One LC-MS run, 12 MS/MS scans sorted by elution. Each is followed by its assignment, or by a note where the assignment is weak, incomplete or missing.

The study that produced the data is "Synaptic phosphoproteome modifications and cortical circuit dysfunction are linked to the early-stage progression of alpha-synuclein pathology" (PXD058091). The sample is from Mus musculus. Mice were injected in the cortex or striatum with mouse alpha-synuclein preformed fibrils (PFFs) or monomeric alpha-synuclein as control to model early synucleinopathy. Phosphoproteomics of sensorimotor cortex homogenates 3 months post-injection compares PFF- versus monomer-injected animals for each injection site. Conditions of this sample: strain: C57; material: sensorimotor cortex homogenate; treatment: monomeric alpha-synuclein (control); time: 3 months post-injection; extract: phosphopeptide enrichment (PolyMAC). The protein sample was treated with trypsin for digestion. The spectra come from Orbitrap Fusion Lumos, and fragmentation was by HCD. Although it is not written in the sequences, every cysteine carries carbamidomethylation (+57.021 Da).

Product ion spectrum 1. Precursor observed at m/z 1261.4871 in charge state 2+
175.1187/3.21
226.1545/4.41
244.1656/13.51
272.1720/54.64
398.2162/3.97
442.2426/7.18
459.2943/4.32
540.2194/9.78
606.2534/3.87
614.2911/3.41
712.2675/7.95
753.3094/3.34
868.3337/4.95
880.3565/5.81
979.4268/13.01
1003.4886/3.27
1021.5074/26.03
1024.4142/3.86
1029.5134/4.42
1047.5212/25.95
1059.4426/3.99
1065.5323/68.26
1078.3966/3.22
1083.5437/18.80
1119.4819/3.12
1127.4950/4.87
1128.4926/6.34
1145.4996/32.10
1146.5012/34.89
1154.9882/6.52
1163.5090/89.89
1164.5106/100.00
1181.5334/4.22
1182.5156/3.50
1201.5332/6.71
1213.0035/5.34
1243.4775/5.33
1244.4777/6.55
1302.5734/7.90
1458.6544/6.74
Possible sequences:
1. [Gln->pyro-Glu]-QKS[Phospho]DAEEDGVTGS[Phospho]QDEEDSKPK, favoured, 70%
2. [Gln->pyro-Glu]-QKS[Phospho]DAEEDGVT[Phospho]GSQDEEDSKPK, outside chance, 15%
3. [Gln->pyro-Glu]-QKS[Phospho]DAEEDGVTGSQDEEDS[Phospho]KPK, outside chance, 5%
Localization is not certain.
Neutral mass: 2520.960 Da
Ions assigned, assuming the first:
y2-H2O+ 226.1545
y2+ 244.1656
y4+ 459.2943
b7-H3PO4+ 753.3094
b8-H3PO4+ 868.3337
b10-H3PO4+ 1024.4142
y11-H3PO4+ 1201.5332
y12-H3PO4+ 1302.5734
y14-H3PO4+ 1458.6544

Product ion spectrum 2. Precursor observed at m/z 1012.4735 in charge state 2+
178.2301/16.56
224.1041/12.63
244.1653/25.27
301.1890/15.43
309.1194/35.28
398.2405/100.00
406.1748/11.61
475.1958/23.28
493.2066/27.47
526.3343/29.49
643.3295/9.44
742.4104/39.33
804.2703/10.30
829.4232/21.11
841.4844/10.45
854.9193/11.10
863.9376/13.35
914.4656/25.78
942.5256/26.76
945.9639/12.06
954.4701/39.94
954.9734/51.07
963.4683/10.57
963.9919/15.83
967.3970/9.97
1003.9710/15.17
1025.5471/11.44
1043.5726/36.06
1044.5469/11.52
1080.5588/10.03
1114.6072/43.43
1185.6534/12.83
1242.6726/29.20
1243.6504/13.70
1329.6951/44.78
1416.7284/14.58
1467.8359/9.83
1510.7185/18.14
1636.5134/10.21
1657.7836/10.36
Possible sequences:
1. QAS[Phospho]GPSSSGAATTVSEKPGPK, probable, 95%
Share of listed intensity explained: 56% | Cleavages seen: 14 of 20 | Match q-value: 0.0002 | Neutral mass: 2022.932 Da
Ions assigned:
y2+ 244.1653
y3+ 301.1890
y4+ 398.2405
y5+ 526.3343
y7+ 742.4104
y18++ 829.4232
y8+ 841.4844
y19-H3PO4++ 863.9376
y9+ 942.5256
parent-H3PO4++ 963.4683
parent-NH3++ 1003.9710
y10-H2O+ 1025.5471
y10+ 1043.5726
y11+ 1114.6072
y12+ 1185.6534
y13+ 1242.6726
y14+ 1329.6951
y15+ 1416.7284

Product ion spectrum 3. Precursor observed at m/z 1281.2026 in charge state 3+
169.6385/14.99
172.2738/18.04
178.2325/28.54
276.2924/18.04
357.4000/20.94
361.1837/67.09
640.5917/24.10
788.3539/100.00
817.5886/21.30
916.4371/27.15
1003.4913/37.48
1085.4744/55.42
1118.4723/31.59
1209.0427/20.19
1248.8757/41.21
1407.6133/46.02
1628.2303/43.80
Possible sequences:
1. SGDET[Phospho]PGSEAPGDKAVEEQGDDQDSEKSKPAGSDGER, outside chance, 25%
2. SGDETPGSEAPGDKAVEEQGDDQDS[Phospho]EKSKPAGSDGER, outside chance, 10%
3. SGDETPGS[Phospho]EAPGDKAVEEQGDDQDSEKSKPAGSDGER, outside chance, 10%
4. S[Phospho]GDETPGSEAPGDKAVEEQGDDQDSEKSKPAGSDGER, outside chance, 10%
Localization is not certain.
Neutral mass: 3840.586 Da
Ions assigned, assuming the first:
y3+ 361.1837
y8+ 788.3539
y9+ 916.4371
y10+ 1003.4913
y23-NH3++ 1209.0427
y27-NH3++ 1407.6133
y32-NH3++ 1628.2303

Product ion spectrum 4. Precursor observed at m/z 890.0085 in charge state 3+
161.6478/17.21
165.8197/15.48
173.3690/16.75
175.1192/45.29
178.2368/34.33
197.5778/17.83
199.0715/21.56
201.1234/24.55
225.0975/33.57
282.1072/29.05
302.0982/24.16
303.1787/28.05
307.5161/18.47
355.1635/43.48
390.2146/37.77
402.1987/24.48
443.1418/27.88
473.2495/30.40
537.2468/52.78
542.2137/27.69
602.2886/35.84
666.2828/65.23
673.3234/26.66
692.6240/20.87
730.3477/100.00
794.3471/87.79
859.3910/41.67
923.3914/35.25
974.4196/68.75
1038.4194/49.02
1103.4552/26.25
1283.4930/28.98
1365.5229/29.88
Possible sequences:
1. LSSNCSGVEGDVT[Phospho]DEDEGAEM[Oxidation]SQR, probable, 85%
Share of listed intensity explained: 70% | Cleavages seen: 10 of 23 | Neutral mass: 2667.004 Da
Ions assigned:
y1+ 175.1192
b2+ 201.1234
internal EGD 302.0982
y2+ 303.1787
y3+ 390.2146
b4+ 402.1987
y4-CH4SO+ 473.2495
y4+ 537.2468
y5-CH4SO+ 602.2886
y5+ 666.2828
y6-CH4SO+ 673.3234
y7-CH4SO+ 730.3477
y7+ 794.3471
y8-CH4SO+ 859.3910
y8+ 923.3914
y9-CH4SO+ 974.4196
y9+ 1038.4194
y10-CH4SO+ 1103.4552
y12-H3PO4+ 1365.5229

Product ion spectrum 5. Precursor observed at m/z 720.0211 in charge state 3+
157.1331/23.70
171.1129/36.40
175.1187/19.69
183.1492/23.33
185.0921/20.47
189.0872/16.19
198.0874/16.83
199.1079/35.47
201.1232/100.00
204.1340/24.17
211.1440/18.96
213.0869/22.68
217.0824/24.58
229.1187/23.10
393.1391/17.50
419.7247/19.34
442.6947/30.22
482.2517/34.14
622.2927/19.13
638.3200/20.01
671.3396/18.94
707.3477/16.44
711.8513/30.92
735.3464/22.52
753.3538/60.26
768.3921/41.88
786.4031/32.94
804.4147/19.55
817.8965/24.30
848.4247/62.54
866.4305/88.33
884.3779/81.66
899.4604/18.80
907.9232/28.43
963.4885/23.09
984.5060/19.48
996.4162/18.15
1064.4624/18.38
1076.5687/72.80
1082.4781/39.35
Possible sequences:
1. ALEQSHSLPLPTPSSTS[Phospho]PTK, uncertain, 50%
2. ALEQSHSLPLPTPSSTSPT[Phospho]K, outside chance, 20%
3. ALEQSHSLPLPTPSS[Phospho]TSPTK, outside chance, 10%
4. ALEQSHSLPLPTPSST[Phospho]SPTK, outside chance, 10%
Localization is not certain.
Neutral mass: 2157.041 Da
Ions assigned, assuming the first:
a2+ 157.1331
internal PT-CO 171.1129
internal LP-CO 183.1492
internal PS 185.0921
internal ST 189.0872
internal PT 199.1079
internal SL 201.1232
internal LP 211.1440
y8++ 442.6947
b9++ 482.2517
b7-H2O+ 735.3464
b7+ 753.3538
y8-H3PO4+ 786.4031
b8-H2O+ 848.4247
b8+ 866.4305
y8+ 884.3779
b9+ 963.4885
y10-H3PO4+ 984.5060
y10-H2O+ 1064.4624
b10+ 1076.5687
y10+ 1082.4781

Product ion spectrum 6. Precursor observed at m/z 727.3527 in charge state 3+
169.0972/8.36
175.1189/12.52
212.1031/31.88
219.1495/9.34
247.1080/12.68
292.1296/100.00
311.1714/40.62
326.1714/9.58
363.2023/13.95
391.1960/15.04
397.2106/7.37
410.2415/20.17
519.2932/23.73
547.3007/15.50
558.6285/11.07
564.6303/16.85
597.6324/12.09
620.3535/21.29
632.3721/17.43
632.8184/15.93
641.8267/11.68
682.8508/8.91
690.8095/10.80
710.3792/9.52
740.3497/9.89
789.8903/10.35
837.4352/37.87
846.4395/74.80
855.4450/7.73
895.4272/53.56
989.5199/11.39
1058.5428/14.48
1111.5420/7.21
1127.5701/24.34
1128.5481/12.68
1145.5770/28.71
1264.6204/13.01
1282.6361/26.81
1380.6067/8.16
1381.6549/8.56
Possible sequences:
1. SGFVPNVVHSS[Phospho]EEVIKSER, probable, 90%
2. SGFVPNVVHS[Phospho]SEEVIKSER, outside chance, 10%
Localization is not certain.
Share of listed intensity explained: 68% | Cleavages seen: 10 of 18 | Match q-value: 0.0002 | Neutral mass: 2179.036 Da
Ions assigned, assuming the first:
y1+ 175.1189
internal PN 212.1031
b3+ 292.1296
internal VPN 311.1714
a4+ 363.2023
b4+ 391.1960
internal VPNV 410.2415
y4+ 519.2932
internal PNVVH 547.3007
y5+ 632.3721
y11-H3PO4++ 641.8267
y11++ 690.8095
y12++ 740.3497
y13++ 789.8903
b16-H3PO4++ 846.4395
b16++ 895.4272
y8+ 989.5199
y9-H3PO4+ 1058.5428
y10-H3PO4+ 1145.5770
y11-H3PO4+ 1282.6361
y11+ 1380.6067

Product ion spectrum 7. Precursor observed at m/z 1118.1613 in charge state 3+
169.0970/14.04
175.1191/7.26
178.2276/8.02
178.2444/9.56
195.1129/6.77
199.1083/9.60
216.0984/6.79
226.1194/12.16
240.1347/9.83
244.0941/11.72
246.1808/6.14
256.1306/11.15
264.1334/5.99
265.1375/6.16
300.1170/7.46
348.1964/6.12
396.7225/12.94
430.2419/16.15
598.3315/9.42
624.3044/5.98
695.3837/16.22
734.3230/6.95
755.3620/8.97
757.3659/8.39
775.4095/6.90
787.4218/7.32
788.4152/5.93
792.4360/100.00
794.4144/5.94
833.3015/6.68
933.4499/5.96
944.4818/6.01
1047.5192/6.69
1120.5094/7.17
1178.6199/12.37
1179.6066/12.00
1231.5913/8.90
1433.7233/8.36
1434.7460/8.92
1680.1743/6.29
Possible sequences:
1. GTT[Phospho]PSDLTPDDSPLQSFPAS[Phospho]PTSTPPPAPASR, outside chance, 15%
2. GTTPSDLT[Phospho]PDDSPLQSFPAS[Phospho]PTSTPPPAPASR, outside chance, 15%
3. GTTPSDLTPDDS[Phospho]PLQSFPAS[Phospho]PTSTPPPAPASR, outside chance, 10%
4. GTTPS[Phospho]DLTPDDSPLQSFPAS[Phospho]PTSTPPPAPASR, outside chance, 10%
Localization is not certain.
Neutral mass: 3351.462 Da
Ions assigned, assuming the first:
internal PA 169.0970
y1+ 175.1191
internal PP 195.1129
internal TP 199.1083
internal QS 216.0984
internal APA 240.1347
internal PAS 256.1306
internal PSD 300.1170
y7++ 348.1964
y8++ 396.7225
y4+ 430.2419
y6+ 598.3315
y7+ 695.3837
b8-H3PO4+ 755.3620
y8-NH3+ 775.4095
y8+ 792.4360
y12+ 1178.6199

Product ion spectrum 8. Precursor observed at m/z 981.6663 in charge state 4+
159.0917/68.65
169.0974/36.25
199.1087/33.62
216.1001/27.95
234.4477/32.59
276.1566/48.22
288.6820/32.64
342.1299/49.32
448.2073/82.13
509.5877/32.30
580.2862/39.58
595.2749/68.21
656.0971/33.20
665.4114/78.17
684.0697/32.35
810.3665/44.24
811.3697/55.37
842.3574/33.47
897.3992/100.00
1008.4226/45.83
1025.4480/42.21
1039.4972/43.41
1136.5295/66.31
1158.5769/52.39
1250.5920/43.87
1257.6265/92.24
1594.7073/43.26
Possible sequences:
1. KCTIAGVAYGHVPEPEDYGCS[Phospho]PDEWQSSQFGDEK, uncertain, 50%
2. KCTIAGVAYGHVPEPEDY[Phospho]GCSPDEWQSSQFGDEK, outside chance, 10%
Localization is not certain.
Neutral mass: 3922.636 Da
Ions assigned, assuming the first:
immonium W 159.0917
internal QS 216.1001
y2+ 276.1566
internal PED 342.1299
y4+ 448.2073
y5+ 595.2749
y7+ 810.3665
y8+ 897.3992
y9-NH3+ 1008.4226
b11+ 1158.5769

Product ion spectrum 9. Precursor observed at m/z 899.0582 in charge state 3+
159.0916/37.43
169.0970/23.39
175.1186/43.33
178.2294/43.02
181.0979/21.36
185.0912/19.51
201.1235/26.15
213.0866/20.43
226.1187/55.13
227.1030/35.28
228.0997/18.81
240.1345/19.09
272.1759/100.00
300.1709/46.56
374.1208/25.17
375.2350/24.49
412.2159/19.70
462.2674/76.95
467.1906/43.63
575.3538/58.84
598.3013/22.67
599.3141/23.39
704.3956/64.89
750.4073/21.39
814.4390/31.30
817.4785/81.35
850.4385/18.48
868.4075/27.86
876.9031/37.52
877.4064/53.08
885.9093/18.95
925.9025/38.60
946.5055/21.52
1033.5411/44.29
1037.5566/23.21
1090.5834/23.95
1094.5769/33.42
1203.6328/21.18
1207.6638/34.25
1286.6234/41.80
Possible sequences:
1. WILSSAAPQGSDS[Phospho]S[Phospho]DSELELSTVR, outside chance, 15%
2. WILSS[Phospho]AAPQGSDS[Phospho]SDSELELSTVR, outside chance, 10%
3. WILS[Phospho]SAAPQGSDS[Phospho]SDSELELSTVR, outside chance, 10%
4. WILSSAAPQGS[Phospho]DS[Phospho]SDSELELSTVR, outside chance, 10%
Localization is not certain.
Neutral mass: 2694.153 Da
Ions assigned, assuming the first:
immonium W 159.0916
internal AP 169.0970
y1+ 175.1186
internal LS 201.1235
internal PQ 226.1187
internal AAP 240.1345
a2+ 272.1759
b2+ 300.1709
y3+ 375.2350
y4+ 462.2674
y5+ 575.3538
y6+ 704.3956
y7+ 817.4785
y9+ 1033.5411

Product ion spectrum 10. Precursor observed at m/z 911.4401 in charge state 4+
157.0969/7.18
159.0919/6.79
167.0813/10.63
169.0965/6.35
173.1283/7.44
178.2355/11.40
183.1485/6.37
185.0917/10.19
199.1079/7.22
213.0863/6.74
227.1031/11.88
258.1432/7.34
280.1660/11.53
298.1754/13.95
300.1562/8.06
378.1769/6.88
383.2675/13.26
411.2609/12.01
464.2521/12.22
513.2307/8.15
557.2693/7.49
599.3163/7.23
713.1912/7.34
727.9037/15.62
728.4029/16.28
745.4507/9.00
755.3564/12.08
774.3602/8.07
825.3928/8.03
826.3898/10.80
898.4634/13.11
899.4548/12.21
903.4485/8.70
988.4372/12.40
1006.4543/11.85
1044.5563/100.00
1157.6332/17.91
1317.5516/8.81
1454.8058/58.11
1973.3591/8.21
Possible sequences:
1. S[Phospho]PQGLSDTGYSSDGISGSLGEIPSLIPSDEKDLLK, outside chance, 20%
2. SPQGLSDTGYSSDGIS[Phospho]GSLGEIPSLIPSDEKDLLK, outside chance, 10%
3. SPQGLSDTGYSSDGISGS[Phospho]LGEIPSLIPSDEKDLLK, outside chance, 10%
4. SPQGLS[Phospho]DTGYSSDGISGSLGEIPSLIPSDEKDLLK, outside chance, 5%
Localization is not certain.
Neutral mass: 3641.731 Da
Ions assigned, assuming the first:
internal PS-CO 157.0969
b2-H3PO4+ 167.0813
internal PS 185.0917
internal EK 258.1432
internal IPS-H2O 280.1660
internal IPS 298.1754
internal LGE 300.1562
internal IPSL 411.2609
y13++ 727.9037
y13++ isotope 728.4029
y6+ 745.4507
b10-H3PO4+ 988.4372
y9+ 1044.5563
y10+ 1157.6332
y13+ 1454.8058

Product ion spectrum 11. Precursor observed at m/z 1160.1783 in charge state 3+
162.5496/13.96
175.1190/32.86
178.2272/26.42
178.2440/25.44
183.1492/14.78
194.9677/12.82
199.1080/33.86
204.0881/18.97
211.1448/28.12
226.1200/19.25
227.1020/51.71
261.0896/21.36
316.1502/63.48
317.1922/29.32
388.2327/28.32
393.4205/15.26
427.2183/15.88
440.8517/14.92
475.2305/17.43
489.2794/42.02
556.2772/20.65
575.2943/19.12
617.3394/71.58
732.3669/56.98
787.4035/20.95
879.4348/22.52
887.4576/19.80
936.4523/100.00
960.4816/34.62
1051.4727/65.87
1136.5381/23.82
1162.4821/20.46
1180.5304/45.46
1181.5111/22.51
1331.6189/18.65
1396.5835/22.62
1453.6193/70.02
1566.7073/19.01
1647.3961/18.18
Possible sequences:
1. VTEMLVNVLNICS[Phospho]DDELGSEEDGFDGATAAAR, uncertain, 60%
2. VT[Phospho]EMLVNVLNICSDDELGSEEDGFDGATAAAR, outside chance, 30%
Localization is not certain.
Neutral mass: 3477.513 Da
Ions assigned, assuming the first:
y1+ 175.1190
internal EM 261.0896
y3+ 317.1922
y4+ 388.2327
y5+ 489.2794
b5-H2O+ 556.2772
y7+ 617.3394
y8+ 732.3669
b7+ 787.4035
y9+ 879.4348
y10+ 936.4523
y11+ 1051.4727
y12+ 1180.5304
y14+ 1396.5835
y15+ 1453.6193
y16+ 1566.7073

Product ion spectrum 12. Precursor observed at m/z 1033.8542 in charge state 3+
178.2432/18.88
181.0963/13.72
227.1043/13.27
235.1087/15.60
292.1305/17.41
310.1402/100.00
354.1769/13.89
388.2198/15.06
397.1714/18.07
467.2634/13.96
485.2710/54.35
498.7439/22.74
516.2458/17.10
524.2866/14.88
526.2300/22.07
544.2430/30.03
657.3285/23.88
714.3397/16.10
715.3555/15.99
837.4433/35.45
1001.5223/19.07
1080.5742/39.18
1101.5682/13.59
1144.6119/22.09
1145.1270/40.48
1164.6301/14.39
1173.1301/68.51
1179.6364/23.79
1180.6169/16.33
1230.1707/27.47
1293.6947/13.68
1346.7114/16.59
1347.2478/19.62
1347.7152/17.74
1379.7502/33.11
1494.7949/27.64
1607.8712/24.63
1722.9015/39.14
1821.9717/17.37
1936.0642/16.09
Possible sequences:
1. T[Phospho]PESFLGPNAALVDLDSLVSRPGPTPPGSK, probable, 95%
Share of listed intensity explained: 70% | Cleavages seen: 13 of 29 | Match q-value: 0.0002 | Neutral mass: 3098.541 Da
Ions assigned:
b2-H3PO4+ 181.0963
internal PE 227.1043
internal SF 235.1087
b3-H3PO4+ 310.1402
internal PNAA 354.1769
y4+ 388.2198
b4-H3PO4+ 397.1714
y5-H2O+ 467.2634
y5+ 485.2710
b5-H3PO4+ 544.2430
b6-H3PO4+ 657.3285
b7-H3PO4+ 714.3397
y9+ 837.4433
y11+ 1080.5742
y23++ 1144.6119
y24-NH3++ 1164.6301
y24++ 1173.1301
y12+ 1179.6364
b12-H3PO4+ 1180.6169
y27++ 1346.7114
y14+ 1379.7502
y15+ 1494.7949
y16+ 1607.8712
y17+ 1722.9015
y18+ 1821.9717